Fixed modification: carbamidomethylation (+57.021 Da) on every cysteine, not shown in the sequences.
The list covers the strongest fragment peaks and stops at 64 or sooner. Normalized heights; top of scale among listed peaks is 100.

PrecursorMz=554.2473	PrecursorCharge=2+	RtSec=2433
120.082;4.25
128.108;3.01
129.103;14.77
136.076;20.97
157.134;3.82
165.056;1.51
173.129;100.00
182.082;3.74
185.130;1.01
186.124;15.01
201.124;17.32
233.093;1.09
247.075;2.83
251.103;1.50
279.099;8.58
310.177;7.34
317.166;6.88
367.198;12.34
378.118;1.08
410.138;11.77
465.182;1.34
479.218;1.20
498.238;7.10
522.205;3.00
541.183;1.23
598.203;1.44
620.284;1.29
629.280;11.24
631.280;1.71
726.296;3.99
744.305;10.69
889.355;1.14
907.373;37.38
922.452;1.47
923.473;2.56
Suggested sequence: SIYDMMGKY
Conf.: 99%
Modified residues: none
Elemental formula: C49H74N10O15S2
Calculated mass: 1106.4777 Da
Error: +2.2 ppm
Share of listed intensity explained: 87%
Protein's organism: Homo sapiens
Observed mass: 1106.480 Da
Assignments:
* 136.076 = Imm-Y
* 173.129 = a2
* 182.082 = y1
* 186.124 = GK internal
* 201.124 = b2
* 247.075 = DM internal
* 251.103 = YD-CO internal
* 279.099 = YD internal
* 310.177 = y2
* 317.166 = MGK internal
* 367.198 = y3
* 378.118 = DMM internal
* 410.138 = YDM internal
* 479.218 = b4
* 498.238 = y4
* 541.183 = YDMM internal
* 629.280 = y5
* 726.296 = y6-H2O
* 744.305 = y6
* 889.355 = y7-H2O
* 907.373 = y7

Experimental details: The material is from Homo sapiens. Fragmentation was done with HCD.